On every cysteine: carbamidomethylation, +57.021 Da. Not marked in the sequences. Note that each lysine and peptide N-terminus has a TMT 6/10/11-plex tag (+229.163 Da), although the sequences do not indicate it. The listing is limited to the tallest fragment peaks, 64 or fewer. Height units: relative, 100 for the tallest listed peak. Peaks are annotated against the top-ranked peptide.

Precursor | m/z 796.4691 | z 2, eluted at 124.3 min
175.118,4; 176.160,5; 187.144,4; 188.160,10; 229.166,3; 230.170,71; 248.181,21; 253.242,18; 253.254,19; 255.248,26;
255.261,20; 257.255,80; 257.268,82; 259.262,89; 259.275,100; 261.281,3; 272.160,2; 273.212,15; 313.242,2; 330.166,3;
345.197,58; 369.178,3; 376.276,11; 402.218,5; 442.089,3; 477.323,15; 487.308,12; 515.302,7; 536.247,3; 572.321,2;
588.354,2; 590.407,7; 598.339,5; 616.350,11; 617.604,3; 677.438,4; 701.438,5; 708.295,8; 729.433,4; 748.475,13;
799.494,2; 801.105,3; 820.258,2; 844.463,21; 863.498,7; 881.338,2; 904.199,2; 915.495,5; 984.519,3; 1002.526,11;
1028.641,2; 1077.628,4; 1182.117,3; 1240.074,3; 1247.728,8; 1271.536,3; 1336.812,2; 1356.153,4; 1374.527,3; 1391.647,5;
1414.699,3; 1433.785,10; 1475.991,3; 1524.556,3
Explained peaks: 376.276 is y1 +K | 477.323 is y2 +T | 590.407 is y3 +I | 677.438 is y4 +S | 748.475 is y5 +A | 863.498 is y6 +D | 1077.628 is y8 +TI | 1247.728 is y10 +GI | 345.197 is b1 +N(deam) | 402.218 is b2 +G | 515.302 is b3 +I | 616.350 is b4 +T | 729.433 is b5 +I | 844.463 is b6 +D | 915.495 is b7 +A | 1002.526 is b8 +S | 598.339 is b4-18 | 984.519 is b8-18 | 487.308 is a3 | 588.354 is a4 | 701.438 is a5 | 272.160 is internal-GIT | 330.166 is internal-TID | 230.170 is cleaved tag
Proposed peptide: N(deam)GITIDASITK
Confidence: 50%
Alternative assignments: N(deam)GITIDASLTK - 50%

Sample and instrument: The sample derives from Mytilus galloprovincialis. The sample: material: oocytes; multiplexed conditions: seawater control, DMSO 1.5 M, ethylene glycol 1.5 M, each cryoprotectant with flash freezing or monitored slow freezing; fraction: 3. Digest: trypsin. Run on LTQ Orbitrap Elite.